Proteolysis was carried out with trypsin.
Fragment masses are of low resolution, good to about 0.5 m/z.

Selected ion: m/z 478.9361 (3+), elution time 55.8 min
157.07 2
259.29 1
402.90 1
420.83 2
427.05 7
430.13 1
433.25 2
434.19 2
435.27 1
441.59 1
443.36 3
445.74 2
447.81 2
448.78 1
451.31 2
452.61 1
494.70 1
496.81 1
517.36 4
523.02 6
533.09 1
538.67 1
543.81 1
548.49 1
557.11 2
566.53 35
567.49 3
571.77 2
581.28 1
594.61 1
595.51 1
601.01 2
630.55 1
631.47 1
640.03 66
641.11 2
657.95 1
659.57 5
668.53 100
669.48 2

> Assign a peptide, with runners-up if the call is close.
VGFSERELSALVK
Posterior probability: 99%
Other contenders: none

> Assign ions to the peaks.
157.07 b2, 427.05 y11^3+, 517.36 y5, 523.02 y9^2+, 566.53 y10^2+, 640.03 y11^2+, 668.53 y12^2+

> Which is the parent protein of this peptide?
Protein SGT1 homolog (Sugt1, Q9CX34, Mus musculus), residues 170 to 182.

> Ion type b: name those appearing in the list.
b2.

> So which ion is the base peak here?
The signal at m/z 668.53 is annotated y12^2+: the last 12 residues (GFSERELSALVK), charge 2+.